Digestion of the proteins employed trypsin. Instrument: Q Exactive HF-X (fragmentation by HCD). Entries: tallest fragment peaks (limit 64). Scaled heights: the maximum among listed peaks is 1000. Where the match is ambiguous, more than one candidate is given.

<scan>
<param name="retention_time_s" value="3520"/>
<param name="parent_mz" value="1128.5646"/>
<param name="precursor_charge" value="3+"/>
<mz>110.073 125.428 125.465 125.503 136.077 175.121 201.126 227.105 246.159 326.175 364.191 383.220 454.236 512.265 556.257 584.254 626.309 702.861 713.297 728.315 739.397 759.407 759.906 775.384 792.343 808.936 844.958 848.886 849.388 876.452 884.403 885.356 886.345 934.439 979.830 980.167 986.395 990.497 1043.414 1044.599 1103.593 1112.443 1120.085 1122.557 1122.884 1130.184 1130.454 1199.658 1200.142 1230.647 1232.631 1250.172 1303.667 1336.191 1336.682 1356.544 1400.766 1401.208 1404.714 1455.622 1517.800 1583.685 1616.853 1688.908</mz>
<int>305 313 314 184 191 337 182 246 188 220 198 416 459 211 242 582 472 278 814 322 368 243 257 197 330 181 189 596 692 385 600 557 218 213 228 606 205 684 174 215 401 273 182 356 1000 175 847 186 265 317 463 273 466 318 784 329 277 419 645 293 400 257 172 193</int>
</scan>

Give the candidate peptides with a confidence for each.
[Gln->pyro-Glu]-QYATHEGDTGSPEVQIAVLTAEINHLNEHAR 0.99

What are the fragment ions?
{"110.073": "Imm-H", "136.077": "Imm-Y", "175.121": "y1", "227.105": "PE internal", "246.159": "y2", "326.175": "PEV internal", "383.220": "y3", "454.236": "PEVQ internal", "512.265": "y4", "556.257": "a5", "584.254": "b5", "626.309": "y5", "702.861": "y12²⁺", "713.297": "b6", "728.315": "b14²⁺", "739.397": "y6", "759.407": "y13²⁺", "759.906": "y13²⁺+i", "792.343": "b15²⁺", "808.936": "y14²⁺", "848.886": "b16²⁺", "849.388": "b16²⁺+i", "876.452": "y7", "884.403": "b17²⁺", "885.356": "b8", "986.395": "b9", "990.497": "y8", "1043.414": "b10", "1103.593": "y9", "1112.443": "b11-H2O", "1122.557": "precursor-H2O³⁺", "1122.884": "precursor-NH3³⁺", "1130.454": "b11", "1232.631": "y10", "1250.172": "y23²⁺", "1303.667": "y11", "1336.191": "y25²⁺", "1336.682": "y25²⁺+i", "1356.544": "b13", "1404.714": "y12", "1455.622": "b14", "1517.800": "y13", "1583.685": "b15"}

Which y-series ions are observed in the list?
y1, y2, y3, y4, y5, y6, y7, y8, y9, y10, y11, y12, y13, y14, y23 and y25.